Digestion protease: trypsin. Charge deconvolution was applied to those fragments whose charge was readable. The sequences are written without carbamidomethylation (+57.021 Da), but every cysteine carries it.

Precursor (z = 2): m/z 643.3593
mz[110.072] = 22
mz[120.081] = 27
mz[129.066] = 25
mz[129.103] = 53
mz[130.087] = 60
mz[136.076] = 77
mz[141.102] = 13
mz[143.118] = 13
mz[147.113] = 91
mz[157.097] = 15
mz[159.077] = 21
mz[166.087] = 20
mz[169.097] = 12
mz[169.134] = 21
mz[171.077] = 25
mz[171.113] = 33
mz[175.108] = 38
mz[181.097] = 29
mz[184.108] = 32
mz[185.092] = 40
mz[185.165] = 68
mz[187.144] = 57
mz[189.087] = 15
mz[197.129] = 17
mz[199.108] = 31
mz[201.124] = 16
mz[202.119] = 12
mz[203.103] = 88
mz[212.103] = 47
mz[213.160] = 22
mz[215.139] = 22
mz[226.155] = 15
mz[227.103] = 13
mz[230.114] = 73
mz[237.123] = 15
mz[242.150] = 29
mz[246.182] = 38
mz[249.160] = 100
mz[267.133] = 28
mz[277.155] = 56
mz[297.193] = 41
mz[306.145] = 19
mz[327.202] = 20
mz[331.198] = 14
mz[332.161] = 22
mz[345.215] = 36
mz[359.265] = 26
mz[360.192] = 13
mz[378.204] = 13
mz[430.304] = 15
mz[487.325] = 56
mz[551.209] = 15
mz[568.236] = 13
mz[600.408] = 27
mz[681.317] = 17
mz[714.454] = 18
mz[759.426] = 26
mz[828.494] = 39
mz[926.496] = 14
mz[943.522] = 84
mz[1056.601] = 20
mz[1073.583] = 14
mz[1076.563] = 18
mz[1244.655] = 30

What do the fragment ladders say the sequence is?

The precursor at m/z 643.3593, charge 2+, has a neutral mass of 1284.704 Da.

Reading the y ions from the C-terminus, with water plus a proton (19.018) as the start:
y1 147.113: +128.095 = K
y2 246.182: +99.069 = V
y3 359.265: +113.083 = L/I
y4 430.304: +71.039 = A
y5 487.325: +57.021 = G
y6 600.408: +113.083 = L/I
y7 714.454: +114.046 = N
y8 828.494: +114.040 = N
y9 943.522: +115.028 = D
y10 1056.601: +113.079 = L/I
What remains between the final y ion and the whole peptide (MH+)? 229.11 = a gap (could be Q + T, in either order)

b ions, from the N-terminus, starting at a proton (1.007):
b? 129.066: +128.059 = a gap (could be Q, or A + G, in either order)
b? 230.114: +101.048 = T

Combined: (128.059 Da)TLDNNLGALVK. These steps give only the mass of each gap. Each L may be isoleucine.

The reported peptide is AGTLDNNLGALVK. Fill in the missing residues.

Gap 128.059 -> AG (128.059)
Peptide mass: 1284.704 Da (calculated).

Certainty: 99%
Interpreted peaks:
129.066: b2
129.103: y1-H2O
130.087: y1-NH3
147.113: y1
202.119: a3
212.103: b3-H2O
230.114: b3
242.150: internal LGA
246.182: y2
359.265: y3
430.304: y4
487.325: y5
600.408: y6
714.454: y7
828.494: y8
926.496: y9-NH3
943.522: y9
1056.601: y10